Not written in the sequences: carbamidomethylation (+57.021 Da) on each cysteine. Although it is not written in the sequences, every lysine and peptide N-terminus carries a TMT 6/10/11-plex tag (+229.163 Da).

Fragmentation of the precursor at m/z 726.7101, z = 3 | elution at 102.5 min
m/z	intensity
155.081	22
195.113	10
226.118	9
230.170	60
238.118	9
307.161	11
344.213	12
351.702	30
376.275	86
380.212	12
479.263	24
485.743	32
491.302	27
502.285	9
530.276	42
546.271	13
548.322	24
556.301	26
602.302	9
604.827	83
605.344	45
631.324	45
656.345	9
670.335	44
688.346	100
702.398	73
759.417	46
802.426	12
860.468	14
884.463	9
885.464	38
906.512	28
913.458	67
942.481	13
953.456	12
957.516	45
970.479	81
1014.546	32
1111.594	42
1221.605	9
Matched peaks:
- 155.08: int(GP)
- 195.11: int(PP)
- 226.12: int(PQ)
- 230.17: whole tag
- 344.21: b1
- 351.70: y5++
- 376.28: y1
- 380.21: y6++
- 479.26: y8++
- 491.30: y2
- 502.29: a3
- 530.28: b3
- 548.32: y3
- 556.30: y10++
- 604.83: y11++
- 605.34: y4
- 631.32: b4
- 670.34: b5-H2O
- 688.35: b5
- 702.40: y5
- 759.42: y6
- 860.47: y7
- 885.46: a7
- 913.46: b7
- 942.48: a8
- 953.46: b8-NH3
- 957.52: y8
- 970.48: b8
- 1014.55: y9
- 1111.59: y10
- 1221.61: b11
Interpretation: NGETGPQGPPGPTGPGGDK
Confidence in the match: firm
Calculated monoisotopic mass: 2177.1119 Da
Mass error: -1.6 ppm
Explained intensity: 90%
Protein: Collagen alpha-1(III) chain (COL3A1, P02461)
Position in protein: 611-629
Organism: Homo sapiens
Neutral mass: 2177.108 Da
Residues the ladder does not order: G2-E3, P6-Q7

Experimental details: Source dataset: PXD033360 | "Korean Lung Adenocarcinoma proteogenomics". The origin of the sample is Homo sapiens. The sample: material: lung tissue; clinical group: never-smoker lung adenocarcinoma without EGFR or ALK alteration; extract: tryptic peptides, high-pH reversed-phase fraction, global proteome; fraction: 21. Digestion enzyme: trypsin. Instrument: Q Exactive (fragmentation by HCD).